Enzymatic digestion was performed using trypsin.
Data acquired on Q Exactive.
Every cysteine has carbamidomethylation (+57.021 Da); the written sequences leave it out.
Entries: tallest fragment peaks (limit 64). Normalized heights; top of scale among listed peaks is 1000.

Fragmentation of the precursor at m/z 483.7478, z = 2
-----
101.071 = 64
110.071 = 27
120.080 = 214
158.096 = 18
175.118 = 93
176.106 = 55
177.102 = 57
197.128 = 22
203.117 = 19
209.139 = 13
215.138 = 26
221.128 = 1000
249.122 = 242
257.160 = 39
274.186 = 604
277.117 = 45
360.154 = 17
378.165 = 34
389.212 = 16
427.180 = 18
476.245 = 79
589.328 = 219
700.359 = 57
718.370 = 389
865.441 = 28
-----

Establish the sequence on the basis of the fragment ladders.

The uncharged mass of the precursor at m/z 483.7478 (2+) is 965.481 Da.

Reading the y ions from the C-terminus, with water plus a proton (19.018) as the start:
y1 175.118: +156.100 = R
y2 274.186: +99.068 = V
y3 389.212: +115.026 = D
y4 476.245: +87.033 = S
y5 589.328: +113.083 = L/I
y6 718.370: +129.042 = E
y7 865.441: +147.071 = F
MH+ - last y ion: 101.05 = T

Beginning at a proton (1.007), read the b ions from the N-terminus:
b2 249.122: +248.115 = maybe F + T; order not shown
b3 378.165: +129.043 = E

So the match is TFELSDVR, and its mass works out to 965.482 Da. The masses do not tell L from I, so that choice is not read from the ladders.

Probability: 0.99
Labelled peaks:
175.118  y1
274.186  y2
389.212  y3
476.245  y4
589.328  y5
718.370  y6
865.441  y7
249.122  b2
378.165  b3
257.160  y2-NH3
700.359  y6-H2O
360.154  b3-H2O
221.128  a2
277.117  int. FE
120.080  F immonium